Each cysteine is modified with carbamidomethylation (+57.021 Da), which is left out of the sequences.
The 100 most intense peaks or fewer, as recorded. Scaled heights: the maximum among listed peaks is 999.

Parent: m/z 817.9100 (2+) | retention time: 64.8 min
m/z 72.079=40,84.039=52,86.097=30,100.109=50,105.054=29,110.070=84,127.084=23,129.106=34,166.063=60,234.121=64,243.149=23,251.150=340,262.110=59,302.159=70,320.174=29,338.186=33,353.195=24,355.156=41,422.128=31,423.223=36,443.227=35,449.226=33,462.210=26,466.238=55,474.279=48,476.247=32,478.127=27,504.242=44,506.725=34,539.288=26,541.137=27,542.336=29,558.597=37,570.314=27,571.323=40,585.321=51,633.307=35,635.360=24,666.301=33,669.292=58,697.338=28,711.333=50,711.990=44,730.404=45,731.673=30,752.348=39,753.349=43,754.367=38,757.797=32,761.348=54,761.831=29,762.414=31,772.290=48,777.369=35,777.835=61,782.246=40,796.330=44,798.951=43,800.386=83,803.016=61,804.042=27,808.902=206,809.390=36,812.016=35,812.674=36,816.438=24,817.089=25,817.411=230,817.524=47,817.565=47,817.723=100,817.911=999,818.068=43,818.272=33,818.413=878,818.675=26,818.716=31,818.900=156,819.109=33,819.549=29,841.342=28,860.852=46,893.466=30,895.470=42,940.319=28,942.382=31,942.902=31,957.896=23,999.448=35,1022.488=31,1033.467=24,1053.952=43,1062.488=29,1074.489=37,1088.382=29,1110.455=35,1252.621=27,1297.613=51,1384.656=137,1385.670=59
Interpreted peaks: y3 = 474.279; y5 = 730.404; y6 = 893.466; y7 = 1022.488; y9 = 1297.613; y10 = 1384.656; y11^2 = 761.348; b2 = 251.150; b3 = 338.186; b4 = 466.238; b8 = 1033.467; y4-NH3 = 585.321; y11-H2O^2 = 752.348; b3-H2O = 320.174; precursor-H2O^2 = 808.902; precursor-NH3^2 = 809.390; L/I immonium = 86.097; H immonium = 110.070; y10 M+1 = 1385.670
Suggested sequence: LHSQFEYQQWIR
Match confidence: 99%
Modified residues: none
Molecular formula: C76H107N21O20
Intensity explained: 21%
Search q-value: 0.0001
Protein: Dimethyl sulfoxide reductase (dmsA, I3R6N6)
Position in protein: 698-709

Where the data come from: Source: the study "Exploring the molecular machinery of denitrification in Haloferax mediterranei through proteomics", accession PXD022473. Taxon: Haloferax mediterranei ATCC 33500. Sample conditions: strain: R-4 (ATCC 33500); material: membrane fraction (detergent micelles); genotype: wild type; treatment: anaerobic with 50 mM nitrate (denitrifying); time: 6 days anaerobic incubation; medium: 20% salt water with 0.5% yeast extract; extract: Triton X-100 solubilised membrane proteins; method: reversed-phase peptide LC, positive ESI QTOF, Auto MS/MS. Digestion protease: trypsin. MS2 fragmentation method: CID.